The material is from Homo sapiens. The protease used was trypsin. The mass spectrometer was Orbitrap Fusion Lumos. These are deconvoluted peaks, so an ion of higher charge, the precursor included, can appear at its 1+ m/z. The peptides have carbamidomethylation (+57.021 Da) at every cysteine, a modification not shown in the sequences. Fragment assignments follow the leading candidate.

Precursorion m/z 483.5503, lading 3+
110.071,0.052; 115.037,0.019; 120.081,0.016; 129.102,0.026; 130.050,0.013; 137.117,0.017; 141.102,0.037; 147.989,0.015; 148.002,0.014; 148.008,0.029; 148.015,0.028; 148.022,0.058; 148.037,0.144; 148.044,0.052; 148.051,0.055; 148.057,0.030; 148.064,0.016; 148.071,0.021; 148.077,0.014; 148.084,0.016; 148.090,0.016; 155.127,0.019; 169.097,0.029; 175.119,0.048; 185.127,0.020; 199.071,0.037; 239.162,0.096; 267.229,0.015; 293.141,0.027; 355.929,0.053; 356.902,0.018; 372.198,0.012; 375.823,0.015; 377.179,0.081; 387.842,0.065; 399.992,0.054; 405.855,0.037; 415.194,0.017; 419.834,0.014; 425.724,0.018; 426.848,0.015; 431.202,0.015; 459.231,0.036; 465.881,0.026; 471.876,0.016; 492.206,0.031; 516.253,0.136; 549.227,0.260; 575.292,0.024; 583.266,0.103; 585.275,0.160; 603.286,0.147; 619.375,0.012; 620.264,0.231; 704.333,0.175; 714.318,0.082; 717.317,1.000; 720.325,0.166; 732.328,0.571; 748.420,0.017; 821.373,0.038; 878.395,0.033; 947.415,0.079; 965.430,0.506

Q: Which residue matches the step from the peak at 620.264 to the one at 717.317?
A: The gap is 97.053, which matches proline (P), residue mass 97.053.

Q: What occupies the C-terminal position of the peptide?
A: R (arginine).

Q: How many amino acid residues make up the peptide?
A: Its length is 15 residues.

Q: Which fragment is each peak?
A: y1 = 175.119, y3 = 377.179, y4 = 492.206, y5 = 549.227, y6 = 620.264, y7 = 717.317, b4 = 372.198, b5 = 459.231, b6 = 516.253, b7 = 603.286, b8 = 732.328, b9++ = 415.194, b7-H2O = 585.275, b7-H2O++ = 293.141, b8-H2O = 714.318, a7 = 575.292, a8 = 704.333, int. PA-CO = 141.102, int. PA = 169.097

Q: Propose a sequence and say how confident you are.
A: RGSASGSEPAGDSDR
Confidence in the match: confident

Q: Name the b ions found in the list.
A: b4, b5, b6, b7, b8 and b9.

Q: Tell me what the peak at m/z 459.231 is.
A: m/z 459.231: b5, the first 5 residues (RGSAS), charge 1+.

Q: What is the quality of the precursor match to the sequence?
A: Calculated m/z: 483.5502; error: +0.2 ppm.

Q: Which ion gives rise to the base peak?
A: m/z 717.317, ion y7, the last 7 residues (PAGDSDR), charge 1+.